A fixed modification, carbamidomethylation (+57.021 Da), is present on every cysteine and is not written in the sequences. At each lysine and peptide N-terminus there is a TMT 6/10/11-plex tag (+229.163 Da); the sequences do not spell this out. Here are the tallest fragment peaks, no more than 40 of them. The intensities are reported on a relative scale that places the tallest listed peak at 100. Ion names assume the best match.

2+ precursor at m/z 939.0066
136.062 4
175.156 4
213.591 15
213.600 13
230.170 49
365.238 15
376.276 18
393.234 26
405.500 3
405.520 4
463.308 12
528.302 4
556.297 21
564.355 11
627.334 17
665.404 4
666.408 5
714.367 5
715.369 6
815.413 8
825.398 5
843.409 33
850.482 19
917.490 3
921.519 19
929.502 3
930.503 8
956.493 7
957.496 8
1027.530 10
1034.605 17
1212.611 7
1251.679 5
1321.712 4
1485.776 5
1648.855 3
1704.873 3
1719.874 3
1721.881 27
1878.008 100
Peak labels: 230.17 intact tag, 365.24 a1, 376.28 y1, 393.23 b1, 463.31 y2, 528.30 a2, 556.30 b2, 564.36 y3, 627.33 b3, 665.40 y4, 714.37 b4, 815.41 a5, 825.40 b5-H2O, 843.41 b5, 850.48 y6, 921.52 y7, 956.49 b6, 957.50 b6 M+1, 1027.53 b7, 1034.61 y8, 1212.61 b9, 1321.71 y11
Peptide call: YYASEIAGQTTSK
P(correct): 99%
Elemental formula: C78[13C]8H135N17[15N]2O27; Bonds covered: 11 of 12; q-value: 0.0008; From protein: Short/branched chain specific acyl-CoA dehydrogenase, mitochondrial (ACADSB, P45954); Protein positions: 372-384; Precursor neutral mass: 1875.999 Da; Order taken from the database: G8-Q9

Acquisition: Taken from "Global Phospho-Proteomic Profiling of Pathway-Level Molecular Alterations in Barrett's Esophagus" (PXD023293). Taxon: Homo sapiens. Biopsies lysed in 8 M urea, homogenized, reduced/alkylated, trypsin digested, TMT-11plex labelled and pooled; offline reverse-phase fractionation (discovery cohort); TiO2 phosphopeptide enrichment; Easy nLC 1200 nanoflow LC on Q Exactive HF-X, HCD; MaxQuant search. Sample conditions: material: esophageal biopsy; multiplexed: Barrett's esophagus, paired adjacent normal and non-Barrett's control biopsies. The digestion used trypsin. The spectra were recorded on Q Exactive HF-X. The peak lists were processed by MaxQuant, which moves fragments of known charge to their 1+ m/z.